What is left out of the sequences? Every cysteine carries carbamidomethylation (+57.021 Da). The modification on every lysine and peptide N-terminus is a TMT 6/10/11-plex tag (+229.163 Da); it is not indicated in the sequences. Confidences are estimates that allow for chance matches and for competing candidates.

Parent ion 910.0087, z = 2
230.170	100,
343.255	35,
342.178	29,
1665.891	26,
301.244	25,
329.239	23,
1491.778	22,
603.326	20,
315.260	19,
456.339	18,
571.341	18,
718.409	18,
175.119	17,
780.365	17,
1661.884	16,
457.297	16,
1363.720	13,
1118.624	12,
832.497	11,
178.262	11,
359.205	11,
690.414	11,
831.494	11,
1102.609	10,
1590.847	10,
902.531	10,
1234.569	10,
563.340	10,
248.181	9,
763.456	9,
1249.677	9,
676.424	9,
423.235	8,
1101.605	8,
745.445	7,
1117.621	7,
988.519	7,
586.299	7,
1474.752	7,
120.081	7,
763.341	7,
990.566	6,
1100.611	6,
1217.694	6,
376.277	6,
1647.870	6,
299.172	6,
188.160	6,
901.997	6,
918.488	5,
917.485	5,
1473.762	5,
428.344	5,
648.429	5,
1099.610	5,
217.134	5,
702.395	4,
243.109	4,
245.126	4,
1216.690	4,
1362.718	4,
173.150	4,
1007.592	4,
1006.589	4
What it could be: {"VQNFLASQVPFPSR": "99%"}
Modifications: only the fixed ones; Theoretical neutral mass: 1817.9991 Da; Explained intensity: 53%; Bond coverage: 10 of 13; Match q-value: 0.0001; Measured neutral mass: 1818.003 Da; Order not shown by the fragments: S7-Q8, P10-F11, P12-S13
Explained peaks:
imm(F): 120.081
y1: 175.119
tag ion: 230.170
y2-NH3: 245.126
a1: 301.244
b1: 329.239
y3-NH3: 342.178
y3: 359.205
b2: 457.297
b3: 571.341
y5-NH3: 586.299
y5: 603.326
a4: 690.414
y6: 702.395
b4: 718.409
b5: 831.494
b6: 902.531
y8: 917.485
y8 isotope: 918.488
y9: 988.519
b8-H2O: 1099.610
b8-H2O isotope: 1100.611
y10: 1101.605
y10 isotope: 1102.609
b8: 1117.621
b9: 1216.690
b9 isotope: 1217.694
y12: 1362.718
y13-NH3: 1473.762

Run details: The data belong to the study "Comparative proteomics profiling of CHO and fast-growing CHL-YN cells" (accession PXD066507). The origin of the sample is Cricetulus griseus. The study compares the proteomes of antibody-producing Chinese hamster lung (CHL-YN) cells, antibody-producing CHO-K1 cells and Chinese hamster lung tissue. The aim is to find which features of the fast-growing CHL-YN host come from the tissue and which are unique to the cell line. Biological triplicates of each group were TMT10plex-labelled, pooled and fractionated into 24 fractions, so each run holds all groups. RIPA lysis, DTT/iodoacetamide, SP3 cleanup, on-bead trypsin digestion, TMT10plex labelling, pooling, basic reversed-phase fractionation into 24 fractions; nanoLC C18 90 min gradient, Orbitrap Fusion Lumos, data-dependent top-15 HCD MS2. Sample details: tmt channels: CHO-K1-IgG cells, CHL-YN-IgG cells, lung tissue (triplicates); fraction: 24. Proteins were subjected to digestion with trypsin. MS/MS on Orbitrap Fusion Lumos, fragmentation by HCD.